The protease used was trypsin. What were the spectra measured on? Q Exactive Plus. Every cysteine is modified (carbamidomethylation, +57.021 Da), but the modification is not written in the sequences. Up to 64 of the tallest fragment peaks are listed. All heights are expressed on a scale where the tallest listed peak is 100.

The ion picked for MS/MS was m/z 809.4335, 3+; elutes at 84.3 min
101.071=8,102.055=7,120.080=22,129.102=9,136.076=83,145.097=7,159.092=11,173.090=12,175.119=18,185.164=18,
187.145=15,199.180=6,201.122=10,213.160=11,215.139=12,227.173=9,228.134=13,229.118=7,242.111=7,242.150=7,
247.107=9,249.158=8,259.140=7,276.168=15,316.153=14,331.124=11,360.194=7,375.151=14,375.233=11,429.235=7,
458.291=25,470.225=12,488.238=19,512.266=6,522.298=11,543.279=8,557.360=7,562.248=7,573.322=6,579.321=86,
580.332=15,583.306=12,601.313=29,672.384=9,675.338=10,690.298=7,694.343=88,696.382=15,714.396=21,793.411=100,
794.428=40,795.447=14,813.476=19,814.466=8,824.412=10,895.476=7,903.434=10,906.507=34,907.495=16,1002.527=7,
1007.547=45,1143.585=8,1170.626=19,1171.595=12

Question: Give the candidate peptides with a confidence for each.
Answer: ATSDLLLVQSDLYTLVDGFVTR (0.99)

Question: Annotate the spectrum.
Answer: Q immonium at 101.071, F immonium at 120.080, Y immonium at 136.076, a2 at 145.097, b2 at 173.090, y1 at 175.119, internal LV-CO at 185.164, internal TL-CO at 187.145, internal LL-CO at 199.180, internal VT at 201.122, internal LV at 213.160, internal TL at 215.139, internal LL at 227.173, internal VQ at 228.134, internal DL at 229.118, b3-H2O at 242.111, y2-NH3 at 259.140, y2 at 276.168, internal QSD at 331.124, b4 at 375.151, y3 at 375.233, internal SDLL at 429.235, b5-H2O at 470.225, b5 at 488.238, y4 at 522.298, a6 at 573.322, y5 at 579.321, b6-H2O at 583.306, b6 at 601.313, y6 at 694.343, b7-H2O at 696.382, b7 at 714.396, y7 at 793.411, b8-H2O at 795.447, b8 at 813.476, y8 at 906.507, y9 at 1007.547, b11 at 1143.585, y10 at 1170.626